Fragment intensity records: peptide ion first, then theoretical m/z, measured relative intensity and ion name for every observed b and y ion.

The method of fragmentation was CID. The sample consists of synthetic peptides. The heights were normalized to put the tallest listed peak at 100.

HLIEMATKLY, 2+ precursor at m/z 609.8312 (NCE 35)
182.0812 : 2.1 (y1)
251.1503 : 37.3 (b2)
295.1652 : 14.6 (y2)
298.1761 : 0.2 (y5++)
348.1809 : 0.2 (b6++)
364.2343 : 8.9 (b3)
398.7047 : 1.0 (b7++)
423.2602 : 7.4 (y3)
428.2177 : 2.5 (y7++)
462.7522 : 6.7 (b8++)
484.7597 : 0.1 (y8++)
493.2769 : 9.0 (b4)
519.2943 : 100.0 (b9++)
524.3079 : 5.2 (y4)
541.3018 : 0.2 (y9++)
595.3450 : 5.1 (y5)
624.3174 : 7.5 (b5)
695.3545 : 19.3 (b6)
726.3855 : 8.8 (y6)
796.4022 : 33.4 (b7)
855.4280 : 15.4 (y7)
924.4971 : 52.2 (b8)
968.5121 : 45.2 (y8)
1037.5812 : 5.1 (b9)
1081.5962 : 7.1 (y9)

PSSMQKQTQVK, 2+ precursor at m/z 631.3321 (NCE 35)
246.1812 : 9.1 (y2)
272.1241 : 25.0 (b3)
302.1767 : 4.7 (y5++)
330.1627 : 3.8 (b6++)
374.2398 : 4.3 (y3)
394.1920 : 2.7 (b7++)
403.1646 : 22.5 (b4)
475.2875 : 21.6 (y4)
495.7737 : 8.7 (y8++)
508.7451 : 17.1 (b9++)
531.2231 : 18.7 (b5)
539.2897 : 49.3 (y9++)
558.2793 : 34.1 (b10++)
582.8057 : 100.0 (y10++)
603.3461 : 46.8 (y5)
659.3181 : 30.1 (b6)
731.4410 : 26.8 (y6)
787.3767 : 5.3 (b7)
859.4996 : 32.1 (y7)
888.4244 : 4.2 (b8)
1016.4830 : 3.1 (b9)
1077.5721 : 8.8 (y9)
1115.5514 : 9.2 (b10)
1164.6041 : 8.0 (y10)

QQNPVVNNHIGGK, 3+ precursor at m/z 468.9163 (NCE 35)
147.1128 : 1.9 (y1)
204.1343 : 2.1 (y2)
256.1530 : 1.5 (y5++)
257.1244 : 4.0 (b2)
261.1557 : 26.2 (y3)
313.1745 : 3.2 (y6++)
370.1959 : 30.1 (y7++)
371.1674 : 3.8 (b3)
374.2398 : 7.3 (y4)
419.7301 : 35.1 (y8++)
511.2987 : 3.6 (y5)
516.2545 : 2.6 (b9++)
517.7907 : 100.0 (y10++)
567.2885 : 7.1 (b5)
572.7965 : 3.3 (b10++)
574.8122 : 31.3 (y11++)
601.3073 : 2.2 (b11++)
625.3416 : 4.9 (y6)
629.8180 : 5.1 (b12++)
638.8415 : 4.3 (y12++)
666.3569 : 2.7 (b6)
739.3846 : 14.0 (y7)
780.3999 : 0.1 (b7)
838.4530 : 10.2 (y8)
894.4428 : 0.1 (b8)
937.5214 : 0.1 (y9)

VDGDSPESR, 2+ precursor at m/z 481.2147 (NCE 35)
175.1190 : 34.6 (y1)
215.1026 : 34.6 (b2)
262.1510 : 23.4 (y2)
272.1241 : 12.3 (b3)
288.1428 : 4.4 (y5++)
345.6563 : 4.5 (y6++)
374.1670 : 11.3 (y7++)
387.1510 : 52.6 (b4)
391.1936 : 4.0 (y3)
431.6805 : 21.7 (y8++)
474.1831 : 26.7 (b5)
488.2463 : 54.7 (y4)
571.2358 : 6.4 (b6)
575.2784 : 62.1 (y5)
690.3053 : 10.8 (y6)
700.2784 : 15.6 (b7)
747.3268 : 100.0 (y7)
787.3104 : 15.5 (b8)
862.3537 : 21.7 (y8)

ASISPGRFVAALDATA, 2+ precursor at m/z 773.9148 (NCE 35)
262.1397 : 1.1 (y3)
272.1605 : 0.3 (b3)
359.1925 : 16.0 (b4)
377.1667 : 7.3 (y4)
456.2453 : 0.7 (b5)
458.2560 : 0.4 (b9++)
490.2508 : 10.3 (y5)
513.2667 : 0.7 (b6)
529.2931 : 6.0 (b11++)
546.2958 : 2.7 (y11++)
561.2878 : 8.1 (y6)
585.8351 : 15.9 (b12++)
594.8222 : 9.3 (y12++)
632.3250 : 14.2 (y7)
638.3383 : 9.6 (y13++)
643.3486 : 28.1 (b13++)
678.8671 : 54.9 (b14++)
694.8802 : 6.7 (y14++)
729.3910 : 100.0 (b15++)
731.3934 : 4.0 (y8)
738.3963 : 3.1 (y15++)
816.4363 : 3.4 (b8)
878.4618 : 1.3 (y9)
915.5047 : 32.1 (b9)
986.5418 : 23.3 (b10)
1034.5629 : 0.8 (y10)
1057.5789 : 33.0 (b11)
1091.5844 : 1.2 (y11)
1170.6630 : 59.1 (b12)
1188.6372 : 8.4 (y12)
1275.6692 : 4.2 (y13)
1285.6899 : 9.3 (b13)
1356.7271 : 6.4 (b14)
1388.7533 : 0.2 (y14)

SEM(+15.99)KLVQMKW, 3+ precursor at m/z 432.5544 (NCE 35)
167.0997 : 0.4 (y2++)
205.0972 : 7.4 (y1)
217.0819 : 22.4 (b2)
232.6199 : 0.5 (y3++)
296.6492 : 5.6 (y4++)
303.1518 : 4.0 (b5++)
333.1921 : 6.1 (y2)
346.1834 : 6.8 (y5++)
352.6860 : 16.0 (b6++)
364.1173 : 2.4 (b3)
402.7255 : 3.1 (y6++)
416.7153 : 10.2 (b7++)
464.2326 : 18.8 (y3)
466.7729 : 7.6 (y7++)
482.2355 : 1.6 (b8++)
492.2122 : 4.6 (b4)
540.2906 : 100.0 (y8++)
592.2912 : 33.9 (y4)
605.2963 : 22.9 (b5)
691.3596 : 4.4 (y5)
704.3647 : 5.6 (b6)
804.4437 : 1.2 (y6)
832.4233 : 0.9 (b7)
963.4638 : 1.5 (b8)

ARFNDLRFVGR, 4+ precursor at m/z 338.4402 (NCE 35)
114.5764 : 1.3 (b2++)
166.1080 : 3.0 (y3++)
175.1190 : 12.9 (y1)
188.1106 : 0.9 (b3++)
212.1310 : 3.0 (y5+++)
228.1455 : 13.5 (b2)
232.1404 : 43.4 (y2)
239.6423 : 1.8 (y4++)
245.1321 : 15.9 (b4++)
249.8257 : 7.4 (y6+++)
288.1680 : 14.5 (y7+++)
291.8279 : 5.5 (b7+++)
302.6455 : 46.2 (b5++)
317.6928 : 69.2 (y5++)
326.1823 : 14.7 (y8+++)
331.2088 : 11.2 (y3)
340.8506 : 0.2 (b8+++)
359.1876 : 34.6 (b6++)
374.2348 : 100.0 (y6++)
375.2051 : 39.6 (y9+++)
375.2139 : 39.6 (b3)
392.8806 : 2.3 (b10+++)
427.2388 : 10.8 (y10+++)
431.7483 : 77.1 (y7++)
437.2381 : 4.4 (b7++)
478.2773 : 4.4 (y4)
488.7698 : 4.9 (y8++)
489.2568 : 8.8 (b4)
510.7723 : 10.3 (b8++)
560.3065 : 0.2 (b9++)
562.3040 : 5.4 (y9++)
604.2838 : 7.2 (b5)
634.3784 : 0.1 (y5)

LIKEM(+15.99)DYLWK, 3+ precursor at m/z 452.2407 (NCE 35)
147.1128 : 1.5 (y1)
167.0997 : 0.1 (y2++)
178.1388 : 0.1 (b3++)
223.6417 : 0.1 (y3++)
227.1754 : 10.5 (b2)
242.6601 : 0.7 (b4++)
305.1734 : 1.0 (y4++)
316.1778 : 1.4 (b5++)
333.1921 : 3.9 (y2)
355.2704 : 0.3 (b3)
362.6869 : 0.3 (y5++)
373.6913 : 4.3 (b6++)
436.2046 : 1.1 (y6++)
446.2762 : 6.5 (y3)
455.2230 : 0.2 (b7++)
484.3130 : 0.7 (b4)
500.7259 : 0.6 (y7++)
511.7650 : 0.7 (b8++)
564.7733 : 100.0 (y8++)
604.8046 : 2.0 (b9++)
609.3395 : 6.3 (y4)
621.3154 : 94.6 (y9++)
631.3484 : 0.6 (b5)
724.3665 : 2.3 (y5)
746.3753 : 1.9 (b6)
871.4019 : 0.3 (y6)
909.4387 : 0.8 (b7)
1000.4445 : 2.3 (y7)
1022.5227 : 1.0 (b8)
1128.5394 : 0.1 (y8)

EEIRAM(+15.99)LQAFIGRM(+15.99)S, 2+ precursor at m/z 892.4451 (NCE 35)
253.0853 : 0.3 (y2)
259.0925 : 0.1 (b2)
372.1765 : 0.5 (b3)
399.2024 : 0.6 (y7++)
409.1864 : 1.0 (y3)
430.2207 : 0.8 (b7++)
463.2317 : 0.6 (y8++)
466.2079 : 3.1 (y4)
494.2500 : 0.8 (b8++)
519.7737 : 1.5 (y9++)
528.2776 : 4.7 (b4)
579.2919 : 3.6 (y5)
593.2914 : 1.1 (y10++)
599.3148 : 2.3 (b5)
603.3028 : 2.6 (b10++)
688.3556 : 7.7 (b12++)
726.3604 : 3.6 (y6)
746.3502 : 5.2 (b6)
763.4025 : 100.0 (y13++)
766.4061 : 13.1 (b13++)
797.3975 : 3.4 (y7)
839.9238 : 21.9 (b14++)
859.4342 : 7.2 (b7)
925.4560 : 1.7 (y8)
987.4928 : 2.1 (b8)
1038.5400 : 1.9 (y9)
1058.5299 : 2.3 (b9)
1185.5754 : 1.5 (y10)
1205.5983 : 4.4 (b10)
1256.6125 : 3.3 (y11)
1318.6824 : 3.2 (b11)
1375.7039 : 0.7 (b12)
1412.7137 : 0.2 (y12)
1525.7977 : 0.5 (y13)
1531.8049 : 0.2 (b13)
1654.8403 : 0.2 (y14)